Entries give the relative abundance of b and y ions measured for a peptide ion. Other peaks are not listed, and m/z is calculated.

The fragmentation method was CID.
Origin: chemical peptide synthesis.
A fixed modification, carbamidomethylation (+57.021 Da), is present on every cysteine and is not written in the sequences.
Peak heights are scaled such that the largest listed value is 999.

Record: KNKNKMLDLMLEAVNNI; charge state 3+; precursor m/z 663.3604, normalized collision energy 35
243.145 20 b2
246.145 30 y2
360.188 60 y3
429.255 20 b7++
459.256 30 y4
485.283 10 b4
486.768 60 b8++
530.293 40 y5
543.310 70 b9++
608.831 110 b10++
729.894 230 b12++
765.413 320 b13++
772.420 30 y7
809.421 10 y14++
814.947 849 b14++
857.503 20 b7
871.968 629 b15++
873.468 170 y15++
903.460 10 y8
928.990 999 b16++
930.490 50 y16++
1016.544 20 y9

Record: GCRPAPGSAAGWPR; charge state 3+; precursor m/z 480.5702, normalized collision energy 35
258.140 20 y4++
272.172 150 y2
293.658 60 y5++
320.155 40 b6++
329.177 50 y6++
348.666 20 b7++
372.693 50 y7++
374.160 30 b3
392.182 120 b8++
401.204 20 y8++
427.701 450 b9++
449.730 100 y9++
458.251 230 y3
463.219 999 b10++
471.213 120 b4
491.730 200 b11++
515.273 859 y4
533.775 20 y11++
542.250 130 b5
584.769 170 b12++
586.310 410 y5
611.826 50 y12++
633.296 40 b13++
639.303 20 b6
657.347 60 y6
696.325 30 b7
744.379 10 y7
783.357 40 b8
801.400 10 y8
854.394 30 b9

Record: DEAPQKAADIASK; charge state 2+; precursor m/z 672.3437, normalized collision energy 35
234.145 60 y2
245.077 80 b2
305.182 70 y3
316.114 40 b3
338.187 10 y7++
370.682 20 b7++
413.167 20 b4
418.266 330 y4
463.714 20 b9++
466.264 30 y9++
514.790 869 y10++
520.256 40 b10++
533.293 70 y5
541.225 140 b5
550.309 999 y11++
555.775 20 b11++
599.291 60 b12++
604.330 110 y6
614.830 599 y12++
675.367 50 y7
740.357 30 b7
803.462 180 y8
811.394 60 b8
926.421 290 b9
931.521 30 y9
1028.573 210 y10
1039.505 40 b10
1099.611 30 y11
1110.543 50 b11
1197.575 40 b12

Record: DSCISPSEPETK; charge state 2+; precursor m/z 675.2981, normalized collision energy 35
248.160 30 y2
345.669 130 y6++
363.097 180 b3
474.256 490 y4
476.181 190 b4
563.213 250 b5
574.269 210 y10++
603.298 20 y5
690.330 20 y6
747.298 10 b7
787.383 699 y7
874.415 999 y8
876.340 340 b8
987.499 150 y9
1102.436 10 b10
1203.483 20 b11

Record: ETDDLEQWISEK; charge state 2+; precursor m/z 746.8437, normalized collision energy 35
276.155 75 y2
363.187 988 y3
460.230 21 y7++
461.151 21 b4
476.271 365 y4
516.772 32 y8++
574.235 215 b5
631.799 64 y10++
662.351 548 y5
682.322 193 y11++
703.278 279 b6
790.409 999 y6
831.337 97 b7
919.452 827 y7
1017.416 107 b8
1032.536 204 y8
1130.500 473 b9
1147.563 54 y9
1217.532 32 b10
1262.590 140 y10
1346.575 64 b11
1363.638 21 y11

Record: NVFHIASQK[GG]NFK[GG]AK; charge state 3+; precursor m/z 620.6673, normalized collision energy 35
214.119 30 b2
218.150 30 y2
341.687 10 b6++
361.187 30 b3
460.288 80 y3
482.272 90 y6++
498.246 50 b4
546.301 20 y7++
570.301 90 b9++
589.817 150 y8++
607.356 90 y4
611.330 190 b5
682.367 210 b6
700.857 30 b11++
721.399 170 y5
750.408 160 y11++
769.399 40 b7
821.926 110 b12++
823.942 999 y12++
857.445 140 b13++
873.476 30 y13++
897.458 50 b8
963.537 40 y6
1249.665 10 y9

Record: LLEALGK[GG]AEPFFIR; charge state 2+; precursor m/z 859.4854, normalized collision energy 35
288.203 50 y2
356.218 60 b3
427.255 100 b4
435.271 70 y3
440.240 10 y7++
455.771 20 b8++
520.293 30 b9++
540.339 100 b5
561.309 10 y8++
582.340 80 y4
589.819 70 y9++
597.361 50 b6
646.362 60 y10++
679.393 999 y5
681.880 240 y11++
715.888 60 b12++
746.401 200 y12++
772.430 50 b13++
802.943 450 y13++
808.435 420 y6
839.499 290 b7
879.472 490 y7
910.536 220 b8
1039.578 500 b9
1121.610 170 y8
1136.631 50 b10
1178.632 639 y9
1283.699 40 b11
1291.716 120 y10
1362.753 70 y11
1430.768 80 b12
1491.795 30 y12
1543.852 110 b13

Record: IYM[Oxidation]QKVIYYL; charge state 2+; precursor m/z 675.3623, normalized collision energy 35
277.155 50 b2
295.165 400 y2
424.190 50 b3
446.752 10 b7++
458.229 280 y3
528.283 250 b8++
537.289 110 y8++
552.249 80 b4
571.313 80 y4
609.815 999 b9++
618.820 120 y9++
680.344 20 b5
779.412 230 b6
798.476 50 y6
892.496 729 b7
926.535 80 y7
1055.559 789 b8
1073.570 140 y8
1218.623 50 b9